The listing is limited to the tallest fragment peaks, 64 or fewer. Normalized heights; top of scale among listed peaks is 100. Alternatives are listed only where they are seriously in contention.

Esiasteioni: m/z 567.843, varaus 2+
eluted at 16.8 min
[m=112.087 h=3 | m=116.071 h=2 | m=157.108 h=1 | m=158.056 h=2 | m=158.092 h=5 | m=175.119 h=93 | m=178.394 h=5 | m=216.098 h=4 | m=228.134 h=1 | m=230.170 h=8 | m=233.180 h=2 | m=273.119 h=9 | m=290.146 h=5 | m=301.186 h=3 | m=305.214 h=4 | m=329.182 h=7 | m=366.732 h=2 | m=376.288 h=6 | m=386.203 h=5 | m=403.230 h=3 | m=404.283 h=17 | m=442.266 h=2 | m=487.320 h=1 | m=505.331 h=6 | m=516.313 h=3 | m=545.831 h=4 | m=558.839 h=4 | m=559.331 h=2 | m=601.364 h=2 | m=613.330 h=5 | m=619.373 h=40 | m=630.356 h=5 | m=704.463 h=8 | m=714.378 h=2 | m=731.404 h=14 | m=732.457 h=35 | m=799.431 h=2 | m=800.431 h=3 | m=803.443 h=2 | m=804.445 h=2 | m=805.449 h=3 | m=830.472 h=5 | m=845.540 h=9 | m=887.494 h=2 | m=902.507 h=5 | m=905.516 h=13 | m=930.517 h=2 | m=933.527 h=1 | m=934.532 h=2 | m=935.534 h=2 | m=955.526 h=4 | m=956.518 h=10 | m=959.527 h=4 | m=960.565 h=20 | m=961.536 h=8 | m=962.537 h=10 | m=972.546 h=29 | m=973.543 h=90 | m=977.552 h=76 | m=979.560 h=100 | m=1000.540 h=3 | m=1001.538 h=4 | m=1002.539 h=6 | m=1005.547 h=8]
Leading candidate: [TMTpro]-VTNIIDR
Confidence in the match: 50%
Alternative assignments: [TMTpro]-VTNILDR (50%)
Leucine and isoleucine cannot be told apart here.
Observed mass: 1133.671 Da
What each peak is for the leading candidate: 112.087: immonium R-NH3, 157.108: y1-H2O, 158.092: y1-NH3, 175.119: y1, 273.119: y2-NH3, 290.146: y2, 305.214: tag ion, 329.182: int(TNI), 376.288: a1, 386.203: y3-NH3, 403.230: y3, 404.283: b1, 442.266: int(TNII), 487.320: b2-H2O, 505.331: b2, 516.313: y4, 558.839: precursor-H2O 2+, 559.331: precursor-NH3 2+, 601.364: b3-H2O, 613.330: y5-NH3, 619.373: b3, 630.356: y5, 704.463: a4, 714.378: y6-NH3, 731.404: y6, 732.457: b4, 845.540: b5, 960.565: b6

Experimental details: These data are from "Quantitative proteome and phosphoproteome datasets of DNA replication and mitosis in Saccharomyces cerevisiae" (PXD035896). The biological material was derived from Saccharomyces cerevisiae. Sample conditions: strain: W303; material: cells; genotype: wild type; medium: YEPD (yeast extract, peptone, glucose); method: TMT isobaric labelling. The protease used was trypsin. Fragment ions were generated by HCD.